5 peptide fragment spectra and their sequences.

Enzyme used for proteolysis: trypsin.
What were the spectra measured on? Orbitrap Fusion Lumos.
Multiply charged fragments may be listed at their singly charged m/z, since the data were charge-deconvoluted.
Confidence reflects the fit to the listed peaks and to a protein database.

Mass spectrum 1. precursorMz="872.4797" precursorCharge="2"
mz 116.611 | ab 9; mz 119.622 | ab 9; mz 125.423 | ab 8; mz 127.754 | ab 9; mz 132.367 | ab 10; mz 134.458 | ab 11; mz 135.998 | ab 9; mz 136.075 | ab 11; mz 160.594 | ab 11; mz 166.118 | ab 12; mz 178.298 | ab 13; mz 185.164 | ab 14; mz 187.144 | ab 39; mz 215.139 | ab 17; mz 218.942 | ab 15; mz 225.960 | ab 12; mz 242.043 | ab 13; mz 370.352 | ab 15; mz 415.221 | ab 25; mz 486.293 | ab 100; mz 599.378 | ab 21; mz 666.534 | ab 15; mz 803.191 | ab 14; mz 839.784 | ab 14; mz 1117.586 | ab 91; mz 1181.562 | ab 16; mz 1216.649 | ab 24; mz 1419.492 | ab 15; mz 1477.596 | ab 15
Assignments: y4 = 486.293; y5 +L = 599.378; y9 = 1117.586; y10 +V = 1216.649; b2 +TI = 215.139; b4 +AE = 415.221; a2 = 187.144
Assignment: TIAELVEQFNLPIEK
Certainty: strong, 90%

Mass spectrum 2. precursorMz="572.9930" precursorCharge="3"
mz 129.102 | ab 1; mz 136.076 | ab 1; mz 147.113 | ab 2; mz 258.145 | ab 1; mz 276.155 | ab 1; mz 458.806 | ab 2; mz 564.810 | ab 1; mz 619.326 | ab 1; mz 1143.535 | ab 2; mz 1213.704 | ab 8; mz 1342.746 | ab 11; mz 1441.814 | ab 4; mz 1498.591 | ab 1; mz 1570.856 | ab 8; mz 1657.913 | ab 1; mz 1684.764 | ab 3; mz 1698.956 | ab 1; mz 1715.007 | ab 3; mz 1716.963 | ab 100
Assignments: y1 +K = 147.113; y2 +E = 276.155; b10 = 1213.704; b11 +E = 1342.746; b12 +V = 1441.814; b13 +E = 1570.856; y1-H2O = 129.102; y2-H2O = 258.145; precursor = 1716.963; imm(Y) = 136.076
Assignment: RRPYSVILLDEVEK
Certainty: strong, 90%

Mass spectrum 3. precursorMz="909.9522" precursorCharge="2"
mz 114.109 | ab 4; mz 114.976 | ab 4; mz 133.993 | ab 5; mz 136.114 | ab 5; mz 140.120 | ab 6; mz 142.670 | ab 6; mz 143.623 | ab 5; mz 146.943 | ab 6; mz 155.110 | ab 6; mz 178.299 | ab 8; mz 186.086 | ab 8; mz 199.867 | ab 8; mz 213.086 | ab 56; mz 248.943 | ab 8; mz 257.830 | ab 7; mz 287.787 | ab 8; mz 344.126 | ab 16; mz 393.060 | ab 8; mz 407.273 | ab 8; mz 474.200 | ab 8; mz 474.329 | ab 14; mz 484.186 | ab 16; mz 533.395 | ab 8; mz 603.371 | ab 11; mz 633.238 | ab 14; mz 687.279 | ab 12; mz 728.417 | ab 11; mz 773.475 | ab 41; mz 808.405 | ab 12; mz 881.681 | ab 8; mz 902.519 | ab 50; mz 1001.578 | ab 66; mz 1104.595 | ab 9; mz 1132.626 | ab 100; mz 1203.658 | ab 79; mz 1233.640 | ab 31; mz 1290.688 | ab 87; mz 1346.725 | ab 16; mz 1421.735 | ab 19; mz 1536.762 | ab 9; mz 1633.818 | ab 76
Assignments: y4 = 474.329; y5 +E = 603.371; y7 +GI = 773.475; y8 +E = 902.519; y9 +V = 1001.578; y10 +M = 1132.626; y11 +A = 1203.658; y13 +M(ox)A = 1421.735; y14 +D = 1536.762; y15 +P = 1633.818; b2 +AN = 186.086; b7 = 687.279; y15-H2O++ = 808.405; internal PD = 213.086; internal PDM(ox)AAM = 633.238
Assignment: ANPDM(ox)AAMVEGIELTLK
Certainty: very strong, 98%

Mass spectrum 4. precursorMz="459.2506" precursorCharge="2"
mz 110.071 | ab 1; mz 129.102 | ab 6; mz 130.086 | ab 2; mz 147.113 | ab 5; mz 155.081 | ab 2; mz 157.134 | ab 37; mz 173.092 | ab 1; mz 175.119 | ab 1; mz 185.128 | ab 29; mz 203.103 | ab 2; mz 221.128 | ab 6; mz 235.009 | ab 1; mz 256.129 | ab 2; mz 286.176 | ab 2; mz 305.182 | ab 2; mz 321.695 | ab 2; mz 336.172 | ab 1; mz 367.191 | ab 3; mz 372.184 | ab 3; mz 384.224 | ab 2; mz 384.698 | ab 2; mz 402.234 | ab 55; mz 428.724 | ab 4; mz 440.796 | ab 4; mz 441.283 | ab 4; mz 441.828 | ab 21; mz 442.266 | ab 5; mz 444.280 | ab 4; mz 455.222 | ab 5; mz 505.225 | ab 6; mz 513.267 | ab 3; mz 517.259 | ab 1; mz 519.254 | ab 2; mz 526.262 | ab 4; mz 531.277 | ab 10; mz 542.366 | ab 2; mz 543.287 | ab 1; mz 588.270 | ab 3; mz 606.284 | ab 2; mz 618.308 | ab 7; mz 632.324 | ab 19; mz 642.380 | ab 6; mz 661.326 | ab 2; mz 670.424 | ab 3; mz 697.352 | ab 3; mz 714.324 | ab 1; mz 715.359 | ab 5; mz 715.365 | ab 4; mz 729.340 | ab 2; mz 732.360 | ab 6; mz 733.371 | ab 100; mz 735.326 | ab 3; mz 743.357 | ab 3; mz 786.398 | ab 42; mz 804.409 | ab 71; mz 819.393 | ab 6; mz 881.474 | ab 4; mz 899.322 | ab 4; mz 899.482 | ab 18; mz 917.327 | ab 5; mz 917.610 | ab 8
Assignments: y1 +K = 147.113; y3 +GT = 305.182; y4 +P = 402.234; y5 +E = 531.277; y6 +T = 632.324; y7 +T = 733.371; y7++ = 367.191; y8 +A = 804.409; b2 +IA = 185.128; b3 +T = 286.176; y1-H2O = 129.102; y1-NH3 = 130.086; y4-H2O = 384.224; y5-H2O = 513.267; y7-H2O = 715.359; y8-H2O = 786.398; a2 = 157.134; internal PG = 155.081; internal AT = 173.092; internal TT = 203.103; internal PGT = 256.129
Assignment: IATTEPGTK
Certainty: very strong, 99%

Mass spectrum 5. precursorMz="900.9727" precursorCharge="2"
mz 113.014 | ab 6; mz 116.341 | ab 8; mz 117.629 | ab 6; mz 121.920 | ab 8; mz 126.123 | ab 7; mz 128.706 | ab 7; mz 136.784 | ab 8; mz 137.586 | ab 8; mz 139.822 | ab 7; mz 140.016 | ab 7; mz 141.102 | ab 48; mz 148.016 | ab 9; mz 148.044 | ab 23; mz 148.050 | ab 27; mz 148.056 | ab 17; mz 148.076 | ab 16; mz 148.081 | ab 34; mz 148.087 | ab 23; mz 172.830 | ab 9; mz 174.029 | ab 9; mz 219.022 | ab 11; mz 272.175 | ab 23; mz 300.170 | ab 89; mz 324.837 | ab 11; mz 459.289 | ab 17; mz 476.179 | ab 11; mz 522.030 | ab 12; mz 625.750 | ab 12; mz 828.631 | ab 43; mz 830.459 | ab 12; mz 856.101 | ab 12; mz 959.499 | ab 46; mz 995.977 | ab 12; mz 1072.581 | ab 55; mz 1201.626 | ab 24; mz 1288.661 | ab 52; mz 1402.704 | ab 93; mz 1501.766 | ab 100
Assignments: y4 = 459.289; y7 +EIE = 830.459; y8 +E = 959.499; y9 +L = 1072.581; y10 +E = 1201.626; y11 +S = 1288.661; y12 +N = 1402.704; y13 +V = 1501.766; b2 +IW = 300.170; a2 = 272.175
Assignment: IWVNSELEEIEQALK
Certainty: very strong, 99%